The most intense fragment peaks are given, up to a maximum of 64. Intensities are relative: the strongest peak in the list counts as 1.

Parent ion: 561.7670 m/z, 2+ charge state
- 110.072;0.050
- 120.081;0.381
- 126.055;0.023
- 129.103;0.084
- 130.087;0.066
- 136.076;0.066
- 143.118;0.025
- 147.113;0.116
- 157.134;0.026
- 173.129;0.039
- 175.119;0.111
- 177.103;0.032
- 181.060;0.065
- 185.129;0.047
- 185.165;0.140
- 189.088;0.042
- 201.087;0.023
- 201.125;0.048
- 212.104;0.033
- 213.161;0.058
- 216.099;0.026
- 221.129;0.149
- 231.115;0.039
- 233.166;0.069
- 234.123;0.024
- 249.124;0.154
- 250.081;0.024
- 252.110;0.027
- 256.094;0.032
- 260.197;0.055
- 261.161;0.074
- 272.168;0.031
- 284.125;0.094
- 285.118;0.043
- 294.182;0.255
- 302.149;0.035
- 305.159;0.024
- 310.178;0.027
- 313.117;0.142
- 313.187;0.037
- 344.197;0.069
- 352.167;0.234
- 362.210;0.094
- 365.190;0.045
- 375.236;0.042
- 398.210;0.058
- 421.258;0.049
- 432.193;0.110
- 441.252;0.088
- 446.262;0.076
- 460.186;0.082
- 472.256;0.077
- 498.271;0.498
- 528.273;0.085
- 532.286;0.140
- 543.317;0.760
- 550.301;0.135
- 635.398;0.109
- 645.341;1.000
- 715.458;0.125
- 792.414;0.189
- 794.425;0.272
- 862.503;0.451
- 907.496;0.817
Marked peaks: 147.113 [y1+], 294.182 [y2+], 441.252 [y3+], 498.271 [y4+], 645.341 [y5+], 792.414 [y6+], 129.103 [y1-H2O+], 130.087 [y1-NH3+], 256.094 [b3-H2O+], 313.117 [b4-H2O+], 460.186 [b5-H2O+], 189.088 [a2+], 352.167 [int GFF], 120.081 [imm. F]
Candidate: ESGGFFGFFK 0.99
Modifications: none
Precursor mass error: +1.1 ppm
Share of listed intensity explained: 38%
Bonds covered: 6 of 9
Source protein: Putative transmembrane protein (BN1205_044900, B9PU35)
Location: 589-598
Protein's organism: Toxoplasma gondii
Observed mass: 1121.519 Da
Order not shown by the fragments: E1-G4

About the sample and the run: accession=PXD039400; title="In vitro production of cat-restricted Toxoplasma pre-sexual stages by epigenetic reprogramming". Species in the dataset: Homo sapiens and Toxoplasma gondii RH. Sample conditions: strain: RH AP2XII-1 mAID / AP2XI-2 mAID; material: infected human foreskin fibroblast cells; genotype: AP2XII-1 and AP2XI-2 conditional double knockdown (auxin-inducible degron); treatment: indole-3-acetic acid (AP2 depletion); time: 48 h; medium: DMEM with 10% fetal bovine serum. Protease: trypsin. The mass spectrometer was Q Exactive HF.